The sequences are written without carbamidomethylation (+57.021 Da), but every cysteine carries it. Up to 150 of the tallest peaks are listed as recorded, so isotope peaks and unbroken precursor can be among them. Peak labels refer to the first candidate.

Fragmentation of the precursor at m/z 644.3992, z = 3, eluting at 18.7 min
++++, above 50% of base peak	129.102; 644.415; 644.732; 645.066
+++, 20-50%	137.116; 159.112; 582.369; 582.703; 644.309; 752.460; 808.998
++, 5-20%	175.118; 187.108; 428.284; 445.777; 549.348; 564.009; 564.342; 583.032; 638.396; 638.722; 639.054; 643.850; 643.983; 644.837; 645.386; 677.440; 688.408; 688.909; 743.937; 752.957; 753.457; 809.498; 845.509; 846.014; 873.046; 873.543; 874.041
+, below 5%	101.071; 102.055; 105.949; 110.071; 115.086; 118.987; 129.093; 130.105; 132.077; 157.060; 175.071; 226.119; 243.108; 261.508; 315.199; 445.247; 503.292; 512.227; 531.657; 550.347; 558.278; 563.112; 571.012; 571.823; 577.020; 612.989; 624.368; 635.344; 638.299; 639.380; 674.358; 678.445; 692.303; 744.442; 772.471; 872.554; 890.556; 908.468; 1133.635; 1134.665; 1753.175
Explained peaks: 159.112: a2 | 175.118: y1 | 187.108: b2 | 315.199: b3 | 428.284: b4 | 445.777: y7++ | 503.292: y8++ | 549.348: y4 | 550.347: y4 M+1 | 582.369: y14+++ | 582.703: y14+++ M+1 | 583.032: y14+++ M+2 | 624.368: y10++ | 638.396: precursor-H2O+++ | 638.722: precursor-NH3+++ | 639.054: precursor-NH3+++ M+1 | 677.440: y5 | 678.445: y5 M+1 | 688.408: y11++ | 688.909: y11++ M+1 | 743.937: y12-NH3++ | 744.442: y12-NH3++ M+1 | 752.460: y12++ | 752.957: y12++ M+1 | 753.457: y12++ M+2 | 808.998: y13++ | 809.498: y13++ M+1 | 873.046: y14++ | 873.543: y14++ M+1 | 874.041: y14++ M+2 | 890.556: y7
Putative peptide: SVKIKKNKDNVKFKVR
Confidence: 0.99
Precursor error: -4.3 ppm; Bonds covered: 10 of 15; Protein match: Large ribosomal subunit protein eL38 (RPL38, P63173); Neutral mass: 1930.176 Da; Order taken from the database: S1-V2, N7-K8, N10-V11, F13-V15

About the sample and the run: Source organism: Homo sapiens. Sample conditions: material: cell lysate; method: SILAC, Q Exactive; silac pair: MCF-10A vs MCF-7. The proteins underwent trypsin digestion. Fragmentation used: HCD.